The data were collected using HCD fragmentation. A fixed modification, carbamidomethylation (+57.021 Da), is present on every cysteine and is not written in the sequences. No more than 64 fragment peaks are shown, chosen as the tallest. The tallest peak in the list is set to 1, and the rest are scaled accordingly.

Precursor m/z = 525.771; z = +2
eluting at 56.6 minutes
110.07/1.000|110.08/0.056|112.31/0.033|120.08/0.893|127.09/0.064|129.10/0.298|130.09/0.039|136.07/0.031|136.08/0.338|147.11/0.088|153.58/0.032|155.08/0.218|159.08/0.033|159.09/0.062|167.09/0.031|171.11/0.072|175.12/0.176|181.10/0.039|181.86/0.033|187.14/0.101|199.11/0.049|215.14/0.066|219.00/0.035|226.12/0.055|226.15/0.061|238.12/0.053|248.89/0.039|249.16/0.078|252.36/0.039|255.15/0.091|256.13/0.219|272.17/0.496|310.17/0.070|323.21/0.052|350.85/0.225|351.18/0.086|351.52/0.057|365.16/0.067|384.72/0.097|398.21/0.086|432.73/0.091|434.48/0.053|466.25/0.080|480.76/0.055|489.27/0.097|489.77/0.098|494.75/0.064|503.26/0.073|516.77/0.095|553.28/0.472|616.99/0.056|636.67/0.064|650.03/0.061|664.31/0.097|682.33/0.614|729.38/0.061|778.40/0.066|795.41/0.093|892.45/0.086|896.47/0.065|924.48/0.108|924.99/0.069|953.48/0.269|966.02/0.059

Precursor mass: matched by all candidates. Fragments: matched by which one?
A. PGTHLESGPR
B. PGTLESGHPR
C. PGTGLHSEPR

B.

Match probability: 99%
What each peak is:
  110.07 immonium H
  127.09 a2
  155.08 b2
  159.08 internal GT
  175.12 y1
  187.14 internal TL-CO
  215.14 internal TL
  238.12 b3-H2O
  255.15 y2-NH3
  256.13 b3
  272.17 y2
  398.21 y7 2+
  466.25 y4
  516.77 prec-H2O 2+
  553.28 y5
  664.31 y6-H2O
  682.33 y6
  795.41 y7
  953.48 y9